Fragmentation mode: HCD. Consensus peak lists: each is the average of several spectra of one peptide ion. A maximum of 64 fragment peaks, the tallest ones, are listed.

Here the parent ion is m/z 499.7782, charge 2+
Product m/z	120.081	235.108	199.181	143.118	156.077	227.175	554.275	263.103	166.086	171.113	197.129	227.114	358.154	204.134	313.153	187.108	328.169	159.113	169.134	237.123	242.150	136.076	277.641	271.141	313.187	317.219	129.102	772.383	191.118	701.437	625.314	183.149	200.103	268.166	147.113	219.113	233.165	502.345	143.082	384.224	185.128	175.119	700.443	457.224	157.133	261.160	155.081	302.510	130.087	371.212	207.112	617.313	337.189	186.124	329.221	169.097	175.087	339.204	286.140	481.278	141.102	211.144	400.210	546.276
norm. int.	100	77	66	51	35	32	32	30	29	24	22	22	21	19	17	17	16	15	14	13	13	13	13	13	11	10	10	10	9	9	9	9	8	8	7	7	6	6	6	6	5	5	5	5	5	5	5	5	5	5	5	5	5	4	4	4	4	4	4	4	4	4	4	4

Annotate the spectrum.
156.077 → y1+ +H
227.114 → y2+ +A
358.154 → y3+ +M
457.224 → y4+ +V
554.275 → y5+ +P
277.641 → y5++
625.314 → y6+ +A
772.383 → y7+ +F
227.175 → b2+ +LL
199.181 → a2+
268.166 → internal-APV
328.169 → internal-PVM
120.081 → imm F

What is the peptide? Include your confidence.
LLFAPVMAH (prob. 99%)

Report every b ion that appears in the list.
b2.

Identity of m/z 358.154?
Ion y3+ is the peak at m/z 358.154: the last 3 residues (MAH), charge 1+.